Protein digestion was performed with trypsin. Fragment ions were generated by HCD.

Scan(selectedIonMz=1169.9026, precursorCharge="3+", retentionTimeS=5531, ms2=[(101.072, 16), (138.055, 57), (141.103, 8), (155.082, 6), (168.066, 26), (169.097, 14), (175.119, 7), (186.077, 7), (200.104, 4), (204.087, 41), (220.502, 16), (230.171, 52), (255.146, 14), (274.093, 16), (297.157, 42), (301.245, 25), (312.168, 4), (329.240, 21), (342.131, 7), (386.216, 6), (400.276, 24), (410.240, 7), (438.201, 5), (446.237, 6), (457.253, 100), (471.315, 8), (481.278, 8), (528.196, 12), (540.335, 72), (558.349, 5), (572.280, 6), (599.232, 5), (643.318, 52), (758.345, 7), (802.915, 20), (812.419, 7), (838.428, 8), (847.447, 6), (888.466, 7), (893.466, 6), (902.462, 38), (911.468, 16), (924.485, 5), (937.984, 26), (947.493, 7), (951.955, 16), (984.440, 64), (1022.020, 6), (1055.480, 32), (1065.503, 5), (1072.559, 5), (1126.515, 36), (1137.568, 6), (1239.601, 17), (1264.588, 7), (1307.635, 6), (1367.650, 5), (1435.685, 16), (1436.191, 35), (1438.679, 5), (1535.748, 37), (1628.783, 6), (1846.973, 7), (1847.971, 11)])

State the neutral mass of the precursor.
3506.686 Da, obtained as 3 × (m/z − 1.00728).

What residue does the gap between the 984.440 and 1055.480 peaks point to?
It works out to 71.040, which fits alanine (A) (residue mass 71.037).

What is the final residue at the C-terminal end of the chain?
Arginine, R.

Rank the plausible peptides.
(tmt)-VAAS(ph)PRPGAEEQAEAQAPAQLAAPEDADAGGPR
Confidence: 99%

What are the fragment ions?
y1	175.119
y4	386.216
y5	457.253
y6	572.280
y7	643.318
y8	758.345
y10	984.440
y11	1055.480
y12	1126.515
y13	1239.601
y14	1367.650
y16	1535.748
y29^2	1435.685
b1	329.240
b2	400.276
b3	471.315
b6^2	446.237
y2-NH3	255.146
y3-NH3	312.168
b4-H3PO4	540.335
b14-H3PO4^2	802.915
b16-H3PO4^2	902.462
b17-H3PO4^2	937.984
b19-H3PO4^2	1022.020
a1	301.245
int AP-CO	141.103
int PG	155.082
int AP	169.097
int QA	200.104
int QAP	297.157
int PED	342.131
int PAQL	410.240
int PAQLA	481.278
int PEDAD	528.196
int PEDADA	599.232
imm. Q	101.072
tag ion	230.171
y29^2 M+1	1436.191

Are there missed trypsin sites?
No missed cleavages.

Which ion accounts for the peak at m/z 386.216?
m/z 386.216 = y4; the last 4 residues (GGPR), charge 1+.